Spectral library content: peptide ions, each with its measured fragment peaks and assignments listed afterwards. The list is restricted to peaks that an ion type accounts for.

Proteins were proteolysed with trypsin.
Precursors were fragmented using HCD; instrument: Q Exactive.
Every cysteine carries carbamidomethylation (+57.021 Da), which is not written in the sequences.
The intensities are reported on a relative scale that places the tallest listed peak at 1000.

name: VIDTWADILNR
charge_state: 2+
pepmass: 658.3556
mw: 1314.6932
mzs: [159.091,175.118,185.164,187.071,201.122,213.159,217.081,228.134,229.117,289.160,328.185,330.163,402.244,411.225,429.234,515.327,543.270,630.356,701.391,887.469,988.517,1085.537,1103.541]
intensities: [383,441,1000,80,323,491,162,87,147,120,230,92,187,78,136,283,75,357,860,559,315,109,860]
label: ["imm W","y1","a2","int AD","int ID-CO","b2","int DT","int LN","int ID","y2","b3","int IDT","y3","b4-H2O","b4","y4","y9-H2O²⁺","y5","y6","y7","y8","y9-H2O","y9"]
Confidence in the match: 0.99